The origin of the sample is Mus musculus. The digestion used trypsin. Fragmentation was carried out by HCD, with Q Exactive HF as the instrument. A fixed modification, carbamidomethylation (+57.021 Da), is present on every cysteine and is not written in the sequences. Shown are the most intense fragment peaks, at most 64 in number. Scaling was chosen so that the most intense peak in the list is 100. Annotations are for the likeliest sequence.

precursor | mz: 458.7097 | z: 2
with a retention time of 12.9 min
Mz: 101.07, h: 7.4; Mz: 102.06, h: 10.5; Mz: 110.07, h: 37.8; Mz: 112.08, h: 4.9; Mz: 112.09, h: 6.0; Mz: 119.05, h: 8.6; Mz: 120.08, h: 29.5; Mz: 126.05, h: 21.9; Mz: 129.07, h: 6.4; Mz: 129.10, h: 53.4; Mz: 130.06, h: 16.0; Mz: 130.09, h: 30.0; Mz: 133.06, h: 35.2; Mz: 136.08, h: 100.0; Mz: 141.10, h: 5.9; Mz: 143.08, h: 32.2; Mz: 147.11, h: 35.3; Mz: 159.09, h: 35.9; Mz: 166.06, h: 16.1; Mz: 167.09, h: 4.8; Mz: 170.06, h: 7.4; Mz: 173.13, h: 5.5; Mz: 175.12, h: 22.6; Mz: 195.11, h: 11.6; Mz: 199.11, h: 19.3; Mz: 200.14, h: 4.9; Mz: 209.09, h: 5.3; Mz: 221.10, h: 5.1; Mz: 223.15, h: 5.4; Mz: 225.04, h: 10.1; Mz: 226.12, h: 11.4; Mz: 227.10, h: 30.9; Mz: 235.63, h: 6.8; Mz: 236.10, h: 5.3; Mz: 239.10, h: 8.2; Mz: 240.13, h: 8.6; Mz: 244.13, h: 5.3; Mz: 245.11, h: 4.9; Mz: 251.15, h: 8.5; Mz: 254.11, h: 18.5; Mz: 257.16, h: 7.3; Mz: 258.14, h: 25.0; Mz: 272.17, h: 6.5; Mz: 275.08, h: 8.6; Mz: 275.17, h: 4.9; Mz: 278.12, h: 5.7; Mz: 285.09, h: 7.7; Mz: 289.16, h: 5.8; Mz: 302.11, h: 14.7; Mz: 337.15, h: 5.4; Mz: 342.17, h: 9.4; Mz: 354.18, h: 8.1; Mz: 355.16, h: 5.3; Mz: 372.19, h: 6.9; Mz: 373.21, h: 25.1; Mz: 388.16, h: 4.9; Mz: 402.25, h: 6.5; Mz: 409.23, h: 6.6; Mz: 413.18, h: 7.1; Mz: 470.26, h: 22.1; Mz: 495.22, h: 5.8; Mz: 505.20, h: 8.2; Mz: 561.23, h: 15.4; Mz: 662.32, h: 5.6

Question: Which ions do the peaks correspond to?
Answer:
y1 +N: 133.06
b2 +KD: 244.13
b3 +Q: 372.19
y2-NH3: 302.11
b2-H2O: 226.12
b2-NH3: 227.10
b3-H2O: 354.18
b3-NH3: 355.16
imm Q: 101.07
imm E: 102.06
imm W: 159.09

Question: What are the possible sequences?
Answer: KDQPEWN
Confidence: probable, 90%